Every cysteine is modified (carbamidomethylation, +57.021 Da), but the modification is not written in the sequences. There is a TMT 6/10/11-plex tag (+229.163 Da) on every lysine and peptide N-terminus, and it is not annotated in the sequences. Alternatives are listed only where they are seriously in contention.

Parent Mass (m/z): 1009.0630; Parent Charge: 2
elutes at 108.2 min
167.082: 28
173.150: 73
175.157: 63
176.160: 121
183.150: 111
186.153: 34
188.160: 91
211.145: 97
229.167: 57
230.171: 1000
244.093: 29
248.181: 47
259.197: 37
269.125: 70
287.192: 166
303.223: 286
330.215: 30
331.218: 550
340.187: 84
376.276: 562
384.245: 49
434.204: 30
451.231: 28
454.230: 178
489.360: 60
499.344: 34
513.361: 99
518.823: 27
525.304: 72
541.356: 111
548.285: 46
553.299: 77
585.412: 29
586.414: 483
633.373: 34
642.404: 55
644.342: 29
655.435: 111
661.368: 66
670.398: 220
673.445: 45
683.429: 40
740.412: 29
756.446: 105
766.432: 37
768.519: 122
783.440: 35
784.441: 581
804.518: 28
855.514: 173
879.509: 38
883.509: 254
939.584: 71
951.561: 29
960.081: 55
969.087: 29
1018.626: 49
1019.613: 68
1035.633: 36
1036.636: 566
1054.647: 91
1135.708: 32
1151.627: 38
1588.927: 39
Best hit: TPLENVPGNLS(ph)PIK
Certainty: 0.99
Formula: C82[13C]8H152N19[15N]2O28P; Calculated monoisotopic mass: 2016.1062 Da; Cleavages seen: 9 of 13; From protein: Neurobeachin (Nbea, Q9EPN1); Residues: 1509-1522; Species: Mus musculus; Residues the ladder does not order: P2-L3, P7-N9, L10-S11
Matched peaks:
int. PL-CO 183.150
int. PL 211.145
tag ion 230.171
int. EN 244.093
int. PGN 269.125
a1 303.223
b1 331.218
int. PLE 340.187
y1 376.276
int. PLEN 454.230
y2 489.360
a3 513.361
y8-H3PO4++ 518.823
b3 541.356
int. PLENV 553.299
y3 586.414
a4 642.404
y4-H3PO4 655.435
b4 670.398
a5 756.446
b5-H2O 766.432
y5-H3PO4 768.519
b5 784.441
a6 855.514
b6 883.509
y7-H3PO4 939.584
p-H3PO4++ 960.081
y8-H3PO4 1036.636
y9-H3PO4 1135.708
b9 1151.627
y13-H3PO4 1588.927

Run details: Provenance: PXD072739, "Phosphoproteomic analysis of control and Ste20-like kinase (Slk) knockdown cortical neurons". Species of origin: Mus musculus. The sample: material: cultured cortical neurons; time: 14-15 days in vitro; medium: Basal Medium Eagle with B-27, FBS, glucose, L-glutamine; extract: phosphopeptide enrichment; mixed conditions: control vector (channels 126-128C) and Slk knockdown shRNA (channels 129N-131). Proteins were cut into peptides with trypsin. MS2 spectra: HCD, acquired on Q Exactive.